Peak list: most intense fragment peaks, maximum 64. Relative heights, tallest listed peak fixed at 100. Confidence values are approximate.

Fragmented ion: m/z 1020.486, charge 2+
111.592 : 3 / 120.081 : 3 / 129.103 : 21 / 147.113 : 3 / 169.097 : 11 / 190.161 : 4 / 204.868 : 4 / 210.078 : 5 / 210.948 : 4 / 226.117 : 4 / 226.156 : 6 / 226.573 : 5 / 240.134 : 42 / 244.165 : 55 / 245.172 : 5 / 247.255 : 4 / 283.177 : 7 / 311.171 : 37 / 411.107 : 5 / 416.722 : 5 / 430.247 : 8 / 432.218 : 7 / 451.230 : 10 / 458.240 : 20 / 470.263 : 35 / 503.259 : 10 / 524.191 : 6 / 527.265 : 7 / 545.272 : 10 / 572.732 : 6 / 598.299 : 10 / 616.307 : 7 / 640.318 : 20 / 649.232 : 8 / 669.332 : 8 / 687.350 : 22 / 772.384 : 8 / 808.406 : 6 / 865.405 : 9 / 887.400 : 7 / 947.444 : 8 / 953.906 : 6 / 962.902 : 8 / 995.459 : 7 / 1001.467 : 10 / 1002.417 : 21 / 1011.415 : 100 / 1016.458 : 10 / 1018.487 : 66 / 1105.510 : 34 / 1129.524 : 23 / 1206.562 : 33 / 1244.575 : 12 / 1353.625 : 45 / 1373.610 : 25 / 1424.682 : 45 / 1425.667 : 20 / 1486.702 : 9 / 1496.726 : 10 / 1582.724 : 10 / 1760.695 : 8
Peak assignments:
147.11	y1
432.22	y4
503.26	y5
640.32	y6
1018.49	y10
1105.51	y11
1206.56	y12
1353.63	y13
1424.68	y14
1582.72	y16
865.41	y17++
169.10	b2
240.13	b3
311.17	b4
458.24	b5
545.27	b6
616.31	b7
687.35	b8
947.44	b20++
129.10	y1-H2O
1001.47	y10-NH3
527.27	b6-H2O
598.30	b7-H2O
669.33	b8-H2O
283.18	a4
430.25	a5
120.08	F immonium
Candidate sequences:
#1 PAAAFSAAFTSPGSHHANGNK | 99%
Modifications: none; Theoretical neutral mass: 2038.9609 Da; Share of listed intensity explained: 53%; Bond coverage: 14 of 20; Protein match: Vasculin-like protein 1 (GPBP1L1, Q9HC44); Location: 206-226; Neutral mass: 2038.957 Da; Residues the ladder does not order: P1-A2, P12-H15, N18-N20

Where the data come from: The origin of the sample is Homo sapiens. Dissociation method: HCD.